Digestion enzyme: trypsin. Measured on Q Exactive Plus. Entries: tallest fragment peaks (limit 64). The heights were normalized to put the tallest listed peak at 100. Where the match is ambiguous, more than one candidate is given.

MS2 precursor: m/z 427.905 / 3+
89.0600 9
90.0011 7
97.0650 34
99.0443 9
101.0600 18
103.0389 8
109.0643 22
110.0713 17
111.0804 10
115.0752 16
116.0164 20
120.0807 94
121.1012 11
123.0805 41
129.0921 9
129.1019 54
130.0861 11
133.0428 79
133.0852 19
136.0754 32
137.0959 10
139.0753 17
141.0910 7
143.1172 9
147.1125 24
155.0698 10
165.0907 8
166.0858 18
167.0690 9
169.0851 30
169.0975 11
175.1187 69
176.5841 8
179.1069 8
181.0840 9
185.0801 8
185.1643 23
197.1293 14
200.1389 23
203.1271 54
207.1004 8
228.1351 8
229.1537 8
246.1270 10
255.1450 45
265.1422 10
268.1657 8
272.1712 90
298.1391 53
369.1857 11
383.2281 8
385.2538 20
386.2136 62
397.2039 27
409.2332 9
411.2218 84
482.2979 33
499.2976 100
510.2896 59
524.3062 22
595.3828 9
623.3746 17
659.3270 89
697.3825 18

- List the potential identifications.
  VPAELIC[Carbamidomethyl]LNPR [secure, 99%]

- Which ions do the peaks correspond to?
    133.0428 Imm-C(cam)
  175.1187 y1
  197.1293 b2
  255.1450 y2-NH3
  268.1657 b3
  272.1712 y2
  298.1391 int(PAE)
  369.1857 y3-NH3
  386.2136 y3
  397.2039 b4
  411.2218 int(PAEL)
  482.2979 a5
  499.2976 y4
  510.2896 b5
  524.3062 int(PAELI)
  595.3828 a6
  623.3746 b6
  659.3270 y5

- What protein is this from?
  WD repeat-containing protein 46 (Wdr46, Q9Z0H1), residues 508 to 518.

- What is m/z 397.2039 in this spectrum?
  You are looking at b4 at m/z 397.2039, which corresponds to the first 4 residues (VPAE), charge 1+.

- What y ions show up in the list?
  y1, y2, y3, y4 and y5.